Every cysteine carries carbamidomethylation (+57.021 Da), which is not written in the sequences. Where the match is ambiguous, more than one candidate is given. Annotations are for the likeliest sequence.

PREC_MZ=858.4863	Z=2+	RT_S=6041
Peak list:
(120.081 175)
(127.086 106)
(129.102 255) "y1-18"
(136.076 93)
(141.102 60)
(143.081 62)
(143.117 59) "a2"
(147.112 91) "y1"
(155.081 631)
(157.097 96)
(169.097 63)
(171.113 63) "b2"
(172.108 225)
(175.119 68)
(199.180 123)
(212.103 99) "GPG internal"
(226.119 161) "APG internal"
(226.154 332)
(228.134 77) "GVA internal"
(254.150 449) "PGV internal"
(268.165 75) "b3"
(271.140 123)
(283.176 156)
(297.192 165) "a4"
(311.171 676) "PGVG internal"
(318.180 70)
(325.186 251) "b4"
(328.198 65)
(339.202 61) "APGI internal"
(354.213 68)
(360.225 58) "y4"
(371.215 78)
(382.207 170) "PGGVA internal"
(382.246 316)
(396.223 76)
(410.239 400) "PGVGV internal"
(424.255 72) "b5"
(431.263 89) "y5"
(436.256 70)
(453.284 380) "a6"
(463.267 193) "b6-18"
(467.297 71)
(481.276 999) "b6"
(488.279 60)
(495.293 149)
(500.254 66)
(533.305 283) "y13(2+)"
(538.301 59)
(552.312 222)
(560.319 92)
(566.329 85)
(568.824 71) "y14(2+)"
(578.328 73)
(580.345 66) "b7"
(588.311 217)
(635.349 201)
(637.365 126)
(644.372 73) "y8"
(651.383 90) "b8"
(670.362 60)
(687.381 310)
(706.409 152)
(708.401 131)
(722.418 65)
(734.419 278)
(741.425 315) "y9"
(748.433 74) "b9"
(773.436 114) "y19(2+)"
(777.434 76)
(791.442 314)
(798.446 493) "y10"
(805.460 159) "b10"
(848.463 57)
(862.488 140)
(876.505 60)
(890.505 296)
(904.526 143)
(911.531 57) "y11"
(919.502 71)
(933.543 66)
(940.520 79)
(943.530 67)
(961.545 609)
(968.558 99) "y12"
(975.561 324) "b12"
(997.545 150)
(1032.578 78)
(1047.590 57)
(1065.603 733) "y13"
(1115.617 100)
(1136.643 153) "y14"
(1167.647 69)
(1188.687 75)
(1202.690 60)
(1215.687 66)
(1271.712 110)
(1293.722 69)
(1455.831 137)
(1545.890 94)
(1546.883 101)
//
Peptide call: VAPGVGVAPGIGPGGVAAAAK (prob. 90%)
Molecular formula: C77H130N22O22
Error: -8.7 ppm
Share of listed intensity explained: 48%
Cleavages seen: 15 of 20
Source protein: Elastin (ELN, P15502)
Location: 538-558
Organism: Homo sapiens

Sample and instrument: The sample derives from Homo sapiens. Sample details: material: lung tissue; clinical group: adjacent non-malignant lung tissue; method: nanoLC-MS/MS, Q Exactive Plus, data-dependent, label-free. Fragmentation used: HCD.